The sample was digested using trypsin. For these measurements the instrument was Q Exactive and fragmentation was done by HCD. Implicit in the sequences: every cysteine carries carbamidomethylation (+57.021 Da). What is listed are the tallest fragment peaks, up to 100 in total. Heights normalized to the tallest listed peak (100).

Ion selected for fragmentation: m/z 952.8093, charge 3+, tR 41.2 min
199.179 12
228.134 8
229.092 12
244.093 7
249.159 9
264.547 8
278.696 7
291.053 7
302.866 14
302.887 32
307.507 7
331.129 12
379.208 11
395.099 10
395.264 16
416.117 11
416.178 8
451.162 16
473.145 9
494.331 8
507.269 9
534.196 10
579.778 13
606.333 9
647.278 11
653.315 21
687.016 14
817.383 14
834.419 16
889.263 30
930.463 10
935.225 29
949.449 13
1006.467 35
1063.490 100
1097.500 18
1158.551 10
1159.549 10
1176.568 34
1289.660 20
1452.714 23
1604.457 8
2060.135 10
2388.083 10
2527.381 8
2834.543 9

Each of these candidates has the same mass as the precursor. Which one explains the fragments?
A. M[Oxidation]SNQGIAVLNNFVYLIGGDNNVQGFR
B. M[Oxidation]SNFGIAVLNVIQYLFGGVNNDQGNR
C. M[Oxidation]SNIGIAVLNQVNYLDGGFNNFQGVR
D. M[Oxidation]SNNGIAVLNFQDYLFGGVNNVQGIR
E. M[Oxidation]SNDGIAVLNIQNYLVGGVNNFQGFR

M[Oxidation]SNQGIAVLNNFVYLIGGDNNVQGFR, option A. The b and y ion matches total 15 for A, 0 for B, 2 for C, 1 for D and 2 for E.

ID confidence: very strong
Peak annotations:
228.134,int(LN)
229.092,int(NN)
379.208,y3
507.269,y4
534.196,b5
579.778,y11-H2O²⁺
606.333,y5
647.278,b6
817.383,b8
834.419,y7
930.463,b9
949.449,y8
1006.467,y9
1063.490,y10
1158.551,b11
1159.549,y11-NH3
1176.568,y11
1289.660,y12
1452.714,y13